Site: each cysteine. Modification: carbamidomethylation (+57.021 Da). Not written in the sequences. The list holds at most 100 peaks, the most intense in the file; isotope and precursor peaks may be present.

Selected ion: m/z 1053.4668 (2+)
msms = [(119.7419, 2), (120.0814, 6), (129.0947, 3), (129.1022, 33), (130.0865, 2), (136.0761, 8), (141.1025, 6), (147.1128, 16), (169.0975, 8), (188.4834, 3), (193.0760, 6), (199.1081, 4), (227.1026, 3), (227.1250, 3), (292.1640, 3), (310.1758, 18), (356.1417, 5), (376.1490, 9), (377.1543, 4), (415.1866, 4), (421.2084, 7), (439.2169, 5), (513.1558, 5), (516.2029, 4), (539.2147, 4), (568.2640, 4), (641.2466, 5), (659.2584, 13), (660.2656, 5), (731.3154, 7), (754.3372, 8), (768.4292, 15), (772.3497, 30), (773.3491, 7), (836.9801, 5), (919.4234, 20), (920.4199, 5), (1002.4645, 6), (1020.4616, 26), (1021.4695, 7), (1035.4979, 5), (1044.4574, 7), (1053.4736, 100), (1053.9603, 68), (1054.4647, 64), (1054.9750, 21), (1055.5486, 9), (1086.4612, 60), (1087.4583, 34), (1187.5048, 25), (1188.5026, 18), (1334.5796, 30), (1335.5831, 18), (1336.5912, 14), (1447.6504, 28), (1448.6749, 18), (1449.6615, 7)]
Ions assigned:
147.1128: y1 +K
310.1758: y2 +Y
439.2169: y3 +E
568.2640: y4 +E
731.3154: y5 +Y
1086.4612: y8 +PEE
1187.5048: y9 +T
1334.5796: y10 +F
1447.6504: y11 +L
659.2584: b7
772.3497: b8 +L
919.4234: b9 +F
1020.4616: b10 +T
129.1022: y1-H2O
130.0865: y1-NH3
292.1640: y2-H2O
421.2084: y3-H2O
513.1558: b6-H2O
641.2466: b7-H2O
754.3372: b8-H2O
1002.4645: b10-H2O
1044.4574: precursor-H2O(2+)
199.1081: internal TP
227.1026: internal PE
356.1417: internal PEE
120.0814: immonium F
136.0761: immonium Y
660.2656: b7 M+1
773.3491: b8 M+1
920.4199: b9 M+1
1021.4695: b10 M+1
1087.4583: y8 M+1
1188.5026: y9 M+1
1335.5831: y10 M+1
1336.5912: y10 M+2
Top hit: GEDDGGKLFTPEEYEEYK
Est. probability: 0.99
Chemical formula: C93H132N20O36; Intensity explained: 57%; Organism: Homo sapiens

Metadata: organism=Homo sapiens. Peptide fragmentation: HCD.